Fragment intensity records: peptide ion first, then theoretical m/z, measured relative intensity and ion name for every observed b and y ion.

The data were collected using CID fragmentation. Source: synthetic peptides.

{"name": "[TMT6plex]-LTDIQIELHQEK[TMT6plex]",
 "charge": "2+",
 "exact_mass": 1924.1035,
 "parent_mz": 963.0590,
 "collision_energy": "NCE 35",
 "moz": [343.2543, 376.2757, 444.3019, 505.3183, 506.7849, 559.3289, 633.3769, 646.8742, 672.4130, 683.8983, 710.9035, 741.4117, 770.4358, 775.4248, 791.9355, 800.4716, 883.5199, 913.5556, 1012.5625, 1042.5981, 1125.6465, 1155.6823, 1253.7051, 1292.7412, 1366.7892, 1420.7998, 1481.8162, 1549.8423, 1582.8638],
 "rel": [11, 21, 8, 19, 3, 100, 33, 2, 23, 3, 4, 1, 52, 6, 7, 52, 47, 31, 37, 55, 29, 37, 17, 16, 55, 11, 9, 12, 14],
 "ion": ["b1", "y1", "b2", "y2", "y6 2+", "b3", "y3", "b9 2+", "b4", "y9 2+", "b10 2+", "y10 2+", "y4", "b11 2+", "y11 2+", "b5", "y5", "b6", "y6", "b7", "y7", "b8", "y8", "b9", "y9", "b10", "y10", "b11", "y11"]}

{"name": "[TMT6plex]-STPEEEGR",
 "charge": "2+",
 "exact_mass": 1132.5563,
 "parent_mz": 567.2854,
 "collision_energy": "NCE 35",
 "moz": [175.1190, 232.1404, 317.2022, 361.1830, 418.2499, 490.2256, 515.3027, 619.2682, 644.3453, 716.3210, 773.3879, 817.3687, 902.4305, 959.4519],
 "rel": [7, 62, 16, 50, 34, 52, 3, 2, 65, 43, 87, 19, 100, 22],
 "ion": ["y1", "y2", "b1", "y3", "b2", "y4", "b3", "y5", "b4", "y6", "b5", "y7", "b6", "b7"]}

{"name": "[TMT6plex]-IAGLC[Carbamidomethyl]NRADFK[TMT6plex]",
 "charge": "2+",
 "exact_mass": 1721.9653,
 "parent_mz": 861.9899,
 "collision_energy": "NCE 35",
 "moz": [343.2543, 376.2757, 414.2914, 471.3128, 490.2798, 507.7894, 523.3442, 584.3969, 600.8215, 626.8371, 638.3711, 655.3478, 674.3557, 690.8664, 709.4082, 744.4276, 979.5522, 1014.5716, 1085.6088, 1139.5829, 1200.6356, 1252.6670, 1309.6885, 1347.7041, 1380.7256],
 "rel": [9, 8, 7, 5, 1, 2, 92, 5, 35, 1, 5, 3, 3, 8, 5, 3, 3, 6, 3, 4, 100, 1, 9, 6, 17],
 "ion": ["b1", "y1", "b2", "b3", "y6 2+", "b7 2+", "y2", "b4", "b9 2+", "y8 2+", "y3", "y9 2+", "b10 2+", "y10 2+", "y4", "b5", "y6", "b7", "b8", "y7", "b9", "y8", "y9", "b10", "y10"]}

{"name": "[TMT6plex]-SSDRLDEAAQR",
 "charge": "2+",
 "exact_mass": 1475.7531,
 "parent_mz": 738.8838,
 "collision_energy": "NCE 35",
 "moz": [374.2146, 404.2343, 445.2518, 452.2403, 479.7569, 516.7616, 519.2612, 537.2703, 552.2802, 574.2944, 580.7864, 587.7987, 651.8280, 675.3623, 689.3213, 788.4464, 802.4053, 903.4733, 958.5065, 1032.5159, 1174.5901, 1302.6487],
 "rel": [2, 3, 37, 2, 30, 4, 56, 2, 2, 100, 3, 3, 21, 18, 15, 4, 14, 89, 28, 28, 5, 19],
 "ion": ["y3", "b2", "y4", "b6 2+", "y8 2+", "b7 2+", "b3", "y9 2+", "b8 2+", "y5", "y10 2+", "b9 2+", "b10 2+", "b4", "y6", "b5", "y7", "b6", "y8", "b7", "b9", "b10"]}

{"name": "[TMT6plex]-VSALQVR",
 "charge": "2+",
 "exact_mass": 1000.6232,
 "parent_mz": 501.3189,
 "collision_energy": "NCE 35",
 "moz": [175.1190, 258.1686, 274.1874, 329.2386, 402.2459, 416.2707, 487.3078, 515.3300, 586.3671, 600.3918, 673.3992, 728.4504, 827.5188],
 "rel": [30, 4, 8, 28, 4, 11, 46, 7, 11, 50, 83, 100, 43],
 "ion": ["y1", "y4 2+", "y2", "b1", "y3", "b2", "b3", "y4", "y5", "b4", "y6", "b5", "b6"]}

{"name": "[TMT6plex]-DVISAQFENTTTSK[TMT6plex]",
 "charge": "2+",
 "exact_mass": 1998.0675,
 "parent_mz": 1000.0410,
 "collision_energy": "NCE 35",
 "moz": [345.1971, 376.2757, 444.2656, 463.3078, 505.2718, 557.3496, 564.3555, 642.8353, 644.3817, 665.4031, 678.3538, 715.4188, 721.8699, 766.4508, 778.4119, 827.9461, 843.4774, 880.4937, 990.5458, 1009.5363, 1119.5884, 1156.6047, 1233.6312, 1284.6633, 1334.6790, 1355.7004, 1435.7267, 1442.7324, 1536.7743, 1555.8165, 1623.8064, 1654.8849],
 "rel": [91, 100, 30, 17, 53, 33, 14, 7, 26, 18, 3, 27, 3, 21, 7, 39, 54, 44, 39, 15, 27, 37, 15, 27, 12, 25, 5, 47, 5, 23, 10, 83],
 "ion": ["b1", "y1", "b2", "y2", "y7 2+", "b3", "y3", "y9 2+", "b4", "y4", "y10 2+", "b5", "y11 2+", "y5", "y12 2+", "y13 2+", "b6", "y6", "b7", "y7", "b8", "y8", "b9", "y9", "b10", "y10", "b11", "y11", "b12", "y12", "b13", "y13"]}

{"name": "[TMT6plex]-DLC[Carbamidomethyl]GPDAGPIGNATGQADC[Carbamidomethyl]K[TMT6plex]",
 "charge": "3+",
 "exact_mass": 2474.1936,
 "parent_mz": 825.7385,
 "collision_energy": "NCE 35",
 "moz": [268.6568, 326.1703, 345.1971, 361.6889, 376.2757, 425.7181, 454.2289, 458.2812, 504.7527, 536.3064, 540.2713, 597.2927, 618.3119, 625.8035, 651.3333, 675.3333, 682.3455, 722.3704, 730.8719, 759.3826, 772.3861, 794.9012, 850.4290, 852.4147, 887.4130, 900.9410, 907.4505, 929.4518, 958.4501, 1008.4982, 1009.4671, 1015.4716, 1066.0092, 1079.5353, 1112.5244, 1193.5782, 1225.6084, 1250.5996, 1282.6299, 1363.6837, 1396.6729, 1460.7365, 1467.7100, 1568.7576],
 "rel": [2, 4, 31, 2, 51, 4, 12, 16, 20, 47, 10, 14, 33, 47, 94, 31, 10, 100, 41, 67, 16, 69, 22, 4, 26, 14, 88, 20, 76, 71, 37, 71, 6, 20, 4, 8, 73, 26, 14, 4, 8, 2, 12, 6],
 "ion": ["y2 2+", "y3 2+", "b1", "y4 2+", "y1", "y5 2+", "y6 2+", "b2", "y7 2+", "y2", "y8 2+", "y9 2+", "b3", "y10 2+", "y3", "b4", "y11 2+", "y4", "y12 2+", "y13 2+", "b5", "y14 2+", "y5", "y15 2+", "b6", "y16 2+", "y6", "y17 2+", "b7", "y7", "y18 2+", "b8", "y19 2+", "y8", "b9", "y9", "b10", "y10", "b11", "y11", "b12", "y12", "b13", "b14"]}

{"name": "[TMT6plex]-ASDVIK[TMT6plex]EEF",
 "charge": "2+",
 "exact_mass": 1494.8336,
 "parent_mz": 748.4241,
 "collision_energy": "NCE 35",
 "moz": [301.2073, 388.2393, 503.2663, 536.8420, 554.8080, 598.3240, 601.3633, 602.3347, 665.8846, 715.4188, 781.4293, 894.5134, 993.5818, 1072.6766, 1108.6088, 1195.6407],
 "rel": [9, 4, 62, 23, 1, 1, 56, 16, 100, 30, 18, 12, 55, 1, 5, 15],
 "ion": ["b1", "b2", "b3", "b6 2+", "y7 2+", "y8 2+", "b7 2+", "b4", "b8 2+", "b5", "y4", "y5", "y6", "b6", "y7", "y8"]}

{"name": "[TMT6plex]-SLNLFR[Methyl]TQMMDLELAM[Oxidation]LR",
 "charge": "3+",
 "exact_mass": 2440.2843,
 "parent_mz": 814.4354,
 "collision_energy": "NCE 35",
 "moz": [288.2030, 317.2022, 430.2863, 435.2384, 487.8029, 506.2755, 538.3267, 544.3292, 554.2805, 602.3560, 619.3596, 657.4133, 667.8762, 683.8300, 733.3965, 734.3538, 748.4022, 790.9100, 804.4817, 819.4122, 847.4520, 861.4863, 892.9464, 911.9733, 949.4885, 968.5153, 974.5984, 976.5132, 1004.0339, 1006.5099, 1063.0520, 1075.6461, 1077.5515, 1107.5537, 1134.0936, 1203.7047, 1238.5941, 1366.6527, 1467.7004],
 "rel": [2, 3, 4, 2, 7, 4, 4, 11, 1, 9, 13, 17, 7, 3, 17, 7, 11, 65, 13, 1, 17, 37, 3, 100, 4, 27, 7, 13, 31, 8, 7, 7, 13, 14, 7, 1, 4, 1, 2],
 "ion": ["y2", "b1", "b2", "y3", "b6 2+", "y4", "b7 2+", "b3", "y9 2+", "b8 2+", "y5", "b4", "b9 2+", "y11 2+", "b10 2+", "y12 2+", "y6", "b11 2+", "b5", "y13 2+", "b12 2+", "y7", "y14 2+", "b13 2+", "y15 2+", "b14 2+", "b6", "y8", "b15 2+", "y16 2+", "y17 2+", "b7", "b16 2+", "y9", "b17 2+", "b8", "y10", "y11", "y12"]}

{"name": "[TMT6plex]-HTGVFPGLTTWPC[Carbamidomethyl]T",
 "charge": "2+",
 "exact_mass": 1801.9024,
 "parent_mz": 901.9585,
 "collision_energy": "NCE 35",
 "moz": [280.0962, 367.2291, 377.1489, 463.2583, 468.2768, 519.8004, 525.2983, 563.2283, 570.3242, 620.8480, 624.3667, 664.2759, 713.8876, 762.4141, 765.3236, 771.4351, 842.4294, 868.4879, 878.4077, 925.5093, 1032.4819, 1038.5934, 1139.6411, 1179.5503, 1240.6887, 1426.7681],
 "rel": [3, 2, 64, 4, 2, 9, 2, 15, 4, 5, 16, 2, 6, 2, 5, 57, 10, 4, 1, 2, 28, 20, 12, 7, 14, 100],
 "ion": ["y2", "b1", "y3", "b7 2+", "b2", "b8 2+", "b3", "y4", "b9 2+", "b10 2+", "b4", "y5", "b11 2+", "b12 2+", "y6", "b5", "b13 2+", "b6", "y7", "b7", "y9", "b8", "b9", "y10", "b10", "b11"]}

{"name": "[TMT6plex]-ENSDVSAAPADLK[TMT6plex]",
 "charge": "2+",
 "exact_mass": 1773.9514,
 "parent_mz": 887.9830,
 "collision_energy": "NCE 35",
 "moz": [359.2128, 376.2757, 422.2605, 473.2557, 489.3598, 560.2878, 604.3867, 675.4238, 772.4766, 774.3831, 843.5137, 861.4152, 914.5508, 932.4523, 1001.5829, 1003.4894, 1100.6512, 1171.5792, 1215.6782, 1286.6062, 1302.7102, 1399.6903, 1416.7532],
 "rel": [8, 19, 1, 6, 97, 5, 12, 100, 94, 33, 39, 27, 29, 40, 36, 83, 49, 5, 6, 76, 6, 9, 8],
 "ion": ["b1", "y1", "y6 2+", "b2", "y2", "b3", "y3", "y4", "y5", "b5", "y6", "b6", "y7", "b7", "y8", "b8", "y9", "b10", "y10", "b11", "y11", "b12", "y12"]}